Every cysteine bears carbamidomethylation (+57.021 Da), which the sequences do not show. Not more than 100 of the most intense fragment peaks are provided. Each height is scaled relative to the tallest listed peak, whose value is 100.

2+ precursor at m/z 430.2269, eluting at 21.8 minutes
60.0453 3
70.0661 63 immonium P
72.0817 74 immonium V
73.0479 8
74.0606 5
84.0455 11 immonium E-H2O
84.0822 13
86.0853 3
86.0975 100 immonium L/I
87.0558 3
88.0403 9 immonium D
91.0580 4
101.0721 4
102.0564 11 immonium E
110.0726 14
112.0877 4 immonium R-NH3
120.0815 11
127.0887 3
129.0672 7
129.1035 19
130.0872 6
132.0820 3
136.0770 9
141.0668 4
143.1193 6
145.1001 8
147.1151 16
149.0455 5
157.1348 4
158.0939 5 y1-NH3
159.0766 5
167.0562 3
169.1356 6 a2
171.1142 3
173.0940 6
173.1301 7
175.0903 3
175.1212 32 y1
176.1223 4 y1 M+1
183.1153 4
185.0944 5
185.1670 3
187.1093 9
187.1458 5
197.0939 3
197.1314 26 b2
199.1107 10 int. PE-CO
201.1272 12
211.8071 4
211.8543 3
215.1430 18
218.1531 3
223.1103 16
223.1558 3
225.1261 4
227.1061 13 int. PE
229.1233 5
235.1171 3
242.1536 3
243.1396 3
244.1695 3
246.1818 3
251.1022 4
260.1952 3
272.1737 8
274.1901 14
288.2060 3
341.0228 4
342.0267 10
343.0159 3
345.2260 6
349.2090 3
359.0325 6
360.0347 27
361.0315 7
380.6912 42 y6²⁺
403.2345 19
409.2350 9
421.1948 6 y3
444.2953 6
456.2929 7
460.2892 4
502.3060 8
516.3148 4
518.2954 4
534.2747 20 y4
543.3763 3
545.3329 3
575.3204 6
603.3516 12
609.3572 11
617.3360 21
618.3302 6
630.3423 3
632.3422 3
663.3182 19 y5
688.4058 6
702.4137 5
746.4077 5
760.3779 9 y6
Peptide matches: {"VPEIMDR": 0.95}
Formula: C36H62N10O12S; Theoretical neutral mass: 858.4269 Da; Precursor error: +14.3 ppm; Share of listed intensity explained: 46%

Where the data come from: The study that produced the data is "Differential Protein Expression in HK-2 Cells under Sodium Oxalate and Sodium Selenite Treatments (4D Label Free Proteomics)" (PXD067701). The specimen is from Homo sapiens. Conditions of this sample: strain: HK-2; material: cells; treatment: sodium oxalate. Peptides were generated by digestion with trypsin. The instrument was Q Exactive, and the fragmentation method was HCD.